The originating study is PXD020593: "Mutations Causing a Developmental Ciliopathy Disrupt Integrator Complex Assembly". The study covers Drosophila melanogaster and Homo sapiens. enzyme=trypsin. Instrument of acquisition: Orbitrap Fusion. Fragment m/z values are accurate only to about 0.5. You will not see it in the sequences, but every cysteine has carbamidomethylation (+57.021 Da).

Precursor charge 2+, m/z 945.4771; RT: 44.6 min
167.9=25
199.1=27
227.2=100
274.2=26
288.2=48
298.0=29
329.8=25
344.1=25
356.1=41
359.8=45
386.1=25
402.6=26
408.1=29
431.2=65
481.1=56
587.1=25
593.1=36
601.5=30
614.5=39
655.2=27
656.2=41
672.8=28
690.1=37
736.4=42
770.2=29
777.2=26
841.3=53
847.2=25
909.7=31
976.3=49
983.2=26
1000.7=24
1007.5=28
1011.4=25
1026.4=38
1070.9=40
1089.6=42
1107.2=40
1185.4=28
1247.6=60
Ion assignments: [(431.2, "b4"), (847.2, "y6"), (976.3, "y7"), (1089.6, "y8"), (1247.6, "y10")]
Rank 1: DLMAIVSALEYNTFFR - probable
Formula: C87H132N20O25S | Calculated mass: 1888.9393 Da | Mass error: +0.2 ppm | Bond coverage: 5 of 15 | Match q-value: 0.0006 | Order taken from the database: D1-A4, I5-V6, S7-A8, Y11-R16